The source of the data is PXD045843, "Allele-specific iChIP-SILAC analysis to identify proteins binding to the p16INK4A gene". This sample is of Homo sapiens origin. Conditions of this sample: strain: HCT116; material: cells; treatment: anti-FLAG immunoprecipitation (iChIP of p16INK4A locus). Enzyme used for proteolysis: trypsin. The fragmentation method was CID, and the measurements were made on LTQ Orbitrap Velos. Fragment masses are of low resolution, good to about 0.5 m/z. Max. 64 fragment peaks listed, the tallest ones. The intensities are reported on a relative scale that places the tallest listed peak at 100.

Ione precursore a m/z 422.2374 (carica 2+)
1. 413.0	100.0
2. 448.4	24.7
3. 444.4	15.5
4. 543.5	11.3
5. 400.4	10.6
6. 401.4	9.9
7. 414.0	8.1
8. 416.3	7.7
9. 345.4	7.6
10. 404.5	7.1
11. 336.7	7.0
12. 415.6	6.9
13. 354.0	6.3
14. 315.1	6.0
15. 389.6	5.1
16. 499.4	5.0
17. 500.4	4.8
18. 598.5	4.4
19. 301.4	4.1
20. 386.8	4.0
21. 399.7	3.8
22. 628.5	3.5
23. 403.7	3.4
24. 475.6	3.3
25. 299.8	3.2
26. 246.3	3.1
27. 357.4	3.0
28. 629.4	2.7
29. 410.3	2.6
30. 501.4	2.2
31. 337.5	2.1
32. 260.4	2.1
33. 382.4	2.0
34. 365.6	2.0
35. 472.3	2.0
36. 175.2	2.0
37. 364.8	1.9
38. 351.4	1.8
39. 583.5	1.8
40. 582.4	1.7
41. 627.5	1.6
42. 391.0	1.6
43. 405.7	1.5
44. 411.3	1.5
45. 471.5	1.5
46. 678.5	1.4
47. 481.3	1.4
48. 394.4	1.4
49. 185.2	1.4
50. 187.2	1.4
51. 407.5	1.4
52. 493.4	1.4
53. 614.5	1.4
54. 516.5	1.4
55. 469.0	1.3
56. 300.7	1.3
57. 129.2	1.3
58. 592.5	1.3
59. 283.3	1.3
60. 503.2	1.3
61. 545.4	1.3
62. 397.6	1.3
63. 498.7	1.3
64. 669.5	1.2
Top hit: ESKVPGAR (leaning); else VSGTVPGAR (doubtful); else MGRRPAR (doubtful)
Measured neutral mass: 842.460 Da
Fragment annotation, taking the likeliest candidate: 246.3 y2; 345.4 b3; 400.4 y4; 413.0 p-H2O++; 444.4 b4; 499.4 y5; 598.5 b6